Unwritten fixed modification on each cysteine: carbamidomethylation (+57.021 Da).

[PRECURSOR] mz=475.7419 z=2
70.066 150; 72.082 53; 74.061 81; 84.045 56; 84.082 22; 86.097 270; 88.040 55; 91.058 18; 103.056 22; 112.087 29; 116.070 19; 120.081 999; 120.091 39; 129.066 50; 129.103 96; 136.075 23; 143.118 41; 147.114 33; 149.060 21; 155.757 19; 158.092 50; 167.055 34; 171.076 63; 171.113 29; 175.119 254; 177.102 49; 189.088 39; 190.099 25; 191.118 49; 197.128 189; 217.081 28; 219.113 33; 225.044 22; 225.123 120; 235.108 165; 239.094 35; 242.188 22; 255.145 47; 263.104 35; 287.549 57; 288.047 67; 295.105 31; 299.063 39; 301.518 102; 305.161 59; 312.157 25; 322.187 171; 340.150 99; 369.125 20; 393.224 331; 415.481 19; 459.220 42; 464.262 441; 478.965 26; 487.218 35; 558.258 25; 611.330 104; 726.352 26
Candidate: [-17.0265]-QLDFAAFR - secure, 99%
Mods: cyclisation to pyroglutamate on the N-terminus
Chemical formula: C45H63N11O12
Bonds covered: 6 of 7
Protein's organism: Streptomyces peucetius
Measured neutral mass: 949.469 Da
Ion assignments: {"84.045": "a1", "86.097": "imm L/I", "88.040": "imm D", "112.087": "imm R-NH3", "120.081": "imm F", "158.092": "y1-NH3", "175.119": "y1", "191.118": "internal-FA-CO", "197.128": "a2", "219.113": "internal-FA", "225.123": "b2", "235.108": "internal-DF-CO", "263.104": "internal-DF", "305.161": "y2-NH3", "312.157": "a3", "322.187": "y2", "340.150": "b3", "393.224": "y3", "464.262": "y4", "487.218": "b4", "558.258": "b5", "611.330": "y5", "726.352": "y6"}

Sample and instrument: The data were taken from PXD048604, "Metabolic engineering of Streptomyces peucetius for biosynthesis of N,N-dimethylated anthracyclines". Organism of origin: Streptomyces peucetius subsp. caesius. Digestion protease: trypsin. MS2 spectra: HCD, acquired on Q Exactive HF.